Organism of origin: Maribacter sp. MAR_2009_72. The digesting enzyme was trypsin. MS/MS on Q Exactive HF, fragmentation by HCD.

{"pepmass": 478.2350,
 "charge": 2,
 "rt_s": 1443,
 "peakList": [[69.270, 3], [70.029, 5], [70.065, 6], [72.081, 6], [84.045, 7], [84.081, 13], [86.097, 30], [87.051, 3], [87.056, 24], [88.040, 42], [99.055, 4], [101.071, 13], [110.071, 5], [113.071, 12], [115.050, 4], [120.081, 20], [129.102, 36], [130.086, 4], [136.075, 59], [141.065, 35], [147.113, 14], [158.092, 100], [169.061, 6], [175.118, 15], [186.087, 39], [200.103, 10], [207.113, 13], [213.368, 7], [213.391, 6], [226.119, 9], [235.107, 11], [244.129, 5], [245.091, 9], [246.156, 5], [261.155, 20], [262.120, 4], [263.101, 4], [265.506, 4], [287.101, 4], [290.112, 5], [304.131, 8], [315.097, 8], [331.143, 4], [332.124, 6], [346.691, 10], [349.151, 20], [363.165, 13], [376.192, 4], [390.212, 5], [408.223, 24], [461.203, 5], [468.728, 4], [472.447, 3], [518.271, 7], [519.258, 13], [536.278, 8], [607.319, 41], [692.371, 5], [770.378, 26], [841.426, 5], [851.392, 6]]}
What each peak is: 147.11 y1, 261.16 y2, 408.22 y3, 536.28 y4, 607.32 y5, 770.38 y6, 841.43 y7, 186.09 b2, 349.15 b3, 129.10 y1-H2O, 130.09 y1-NH3, 244.13 y2-NH3, 390.21 y3-H2O, 518.27 y4-H2O, 519.26 y4-NH3, 169.06 b2-NH3, 331.14 b3-H2O, 332.12 b3-NH3, 87.06 a1, 158.09 a2, 200.10 int AQ, 207.11 int AY-CO, 235.11 int AY, 262.12 int FN, 363.17 int YAQ, 84.05 imm. Q-NH3, 84.08 imm. K-NH3, 101.07 imm. Q, 120.08 imm. F, 136.08 imm. Y
Proposed peptide: NAYAQFNK
Estimated probability: 0.99
Explained intensity: 67%